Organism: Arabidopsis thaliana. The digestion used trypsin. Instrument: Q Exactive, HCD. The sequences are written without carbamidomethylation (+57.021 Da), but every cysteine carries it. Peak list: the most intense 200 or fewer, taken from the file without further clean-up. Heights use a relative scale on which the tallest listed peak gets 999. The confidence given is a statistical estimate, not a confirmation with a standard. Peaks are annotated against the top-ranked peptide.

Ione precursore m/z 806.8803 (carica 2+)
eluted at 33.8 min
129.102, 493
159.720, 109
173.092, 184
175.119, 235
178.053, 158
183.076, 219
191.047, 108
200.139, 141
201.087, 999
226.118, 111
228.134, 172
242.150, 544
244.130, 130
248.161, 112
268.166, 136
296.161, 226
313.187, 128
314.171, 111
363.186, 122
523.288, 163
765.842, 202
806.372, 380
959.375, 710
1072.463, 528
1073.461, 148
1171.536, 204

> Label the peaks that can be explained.
248.161: y2; 363.186: y3; 959.375: y8; 1072.463: y9; 1171.536: y10; 201.087: b2; 314.171: b3; 183.076: b2-H2O; 296.161: b3-H2O; 523.288: b5-H2O; 173.092: a2; 200.139: int(QV-CO); 228.134: int(QV); 242.150: int(IQ); 244.130: int(DK); 313.187: int(AIQ); 1073.461: y9 M+1

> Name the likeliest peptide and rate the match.
1. EAIQVISCGYEDKT (confident, 99%)